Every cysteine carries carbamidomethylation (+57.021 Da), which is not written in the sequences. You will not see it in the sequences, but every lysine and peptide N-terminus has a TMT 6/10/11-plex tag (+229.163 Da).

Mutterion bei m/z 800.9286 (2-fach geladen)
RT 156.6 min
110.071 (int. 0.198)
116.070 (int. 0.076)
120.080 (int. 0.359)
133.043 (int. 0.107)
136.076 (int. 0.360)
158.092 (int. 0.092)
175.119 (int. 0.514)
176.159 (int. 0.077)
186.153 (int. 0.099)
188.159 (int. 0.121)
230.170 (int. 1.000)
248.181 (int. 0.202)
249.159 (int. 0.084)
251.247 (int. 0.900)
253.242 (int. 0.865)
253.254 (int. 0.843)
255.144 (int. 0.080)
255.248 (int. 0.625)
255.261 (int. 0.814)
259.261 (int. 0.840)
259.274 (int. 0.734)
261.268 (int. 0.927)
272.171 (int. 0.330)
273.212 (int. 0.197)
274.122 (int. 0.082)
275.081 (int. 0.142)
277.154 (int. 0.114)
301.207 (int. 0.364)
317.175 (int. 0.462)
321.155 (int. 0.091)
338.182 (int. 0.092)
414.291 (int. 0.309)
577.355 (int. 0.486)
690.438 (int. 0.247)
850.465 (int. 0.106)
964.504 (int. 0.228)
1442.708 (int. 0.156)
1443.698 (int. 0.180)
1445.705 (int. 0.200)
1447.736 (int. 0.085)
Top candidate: ALYLCNWIYR (very high, 99%)
Modifications: only the fixed ones
Calculated monoisotopic mass: 1599.8435 Da
Mass error: -0.5 ppm
Backbone bonds with an ion: 8 of 9
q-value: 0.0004
Protein match: ER lumen protein-retaining receptor (MGAL_10B063165, A0A8B6E1N7)
Taxon: Mytilus galloprovincialis
Stretches of unproven order: W7-I8
Matched peaks:
110.071 (int. 0.198) n/a
116.070 (int. 0.076) n/a
120.080 (int. 0.359) n/a
133.043 (int. 0.107) imm. C(cam)
136.076 (int. 0.360) imm. Y
158.092 (int. 0.092) y1-NH3
175.119 (int. 0.514) y1
176.159 (int. 0.077) n/a
186.153 (int. 0.099) n/a
188.159 (int. 0.121) n/a
230.170 (int. 1.000) tag ion
248.181 (int. 0.202) n/a
249.159 (int. 0.084) n/a
251.247 (int. 0.900) n/a
253.242 (int. 0.865) n/a
253.254 (int. 0.843) n/a
255.144 (int. 0.080) n/a
255.248 (int. 0.625) n/a
255.261 (int. 0.814) n/a
259.261 (int. 0.840) n/a
259.274 (int. 0.734) n/a
261.268 (int. 0.927) n/a
272.171 (int. 0.330) n/a
273.212 (int. 0.197) a1
274.122 (int. 0.082) n/a
275.081 (int. 0.142) n/a
277.154 (int. 0.114) n/a
301.207 (int. 0.364) b1
317.175 (int. 0.462) n/a
321.155 (int. 0.091) y2-NH3
338.182 (int. 0.092) y2
414.291 (int. 0.309) b2
577.355 (int. 0.486) b3
690.438 (int. 0.247) b4
850.465 (int. 0.106) b5
964.504 (int. 0.228) b6
1442.708 (int. 0.156) n/a
1443.698 (int. 0.180) n/a
1445.705 (int. 0.200) n/a
1447.736 (int. 0.085) n/a

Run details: The origin of the sample is Mytilus galloprovincialis. Experimental condition: material: oocytes; multiplexed conditions: seawater control, DMSO 1.5 M, ethylene glycol 1.5 M, each cryoprotectant with flash freezing or monitored slow freezing; fraction: 8. The protease here was trypsin. The peptides were measured on LTQ Orbitrap Elite.